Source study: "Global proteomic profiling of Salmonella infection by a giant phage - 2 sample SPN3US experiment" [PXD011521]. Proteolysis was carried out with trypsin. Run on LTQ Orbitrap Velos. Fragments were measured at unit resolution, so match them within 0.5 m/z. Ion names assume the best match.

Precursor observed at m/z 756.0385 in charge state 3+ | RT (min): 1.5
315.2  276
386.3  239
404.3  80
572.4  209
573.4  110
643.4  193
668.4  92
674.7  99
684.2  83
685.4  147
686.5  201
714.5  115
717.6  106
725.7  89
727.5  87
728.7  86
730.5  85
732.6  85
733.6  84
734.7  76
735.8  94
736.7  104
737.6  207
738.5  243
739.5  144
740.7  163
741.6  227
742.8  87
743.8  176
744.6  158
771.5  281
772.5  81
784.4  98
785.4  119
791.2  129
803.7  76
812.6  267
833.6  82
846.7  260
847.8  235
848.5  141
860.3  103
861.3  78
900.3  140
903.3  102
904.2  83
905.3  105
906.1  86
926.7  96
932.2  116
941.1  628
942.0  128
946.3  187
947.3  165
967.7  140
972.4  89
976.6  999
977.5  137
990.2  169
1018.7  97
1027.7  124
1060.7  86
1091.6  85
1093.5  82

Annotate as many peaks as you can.
315.2 = y3, 386.3 = y4, 572.4 = y6, 643.4 = y7, 668.4 = b7-H2O, 686.5 = b7, 714.5 = y8, 717.6 = y15++, 771.5 = y9, 772.5 = y9 isotope, 791.2 = y16++, 812.6 = b16++, 932.2 = b19-H2O++, 941.1 = b19++, 976.6 = b20++, 1018.7 = y21++, 1060.7 = b22++, 1093.5 = b10

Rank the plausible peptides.
TETGALIM(+15.99)IFDSAEGAADAAPAK
Assignment confidence: very likely, 90%

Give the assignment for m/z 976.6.
At m/z 976.6 the ion is b20++, which denotes the first 20 residues (TETGALIMIFDSAEGAADAA), charge 2+.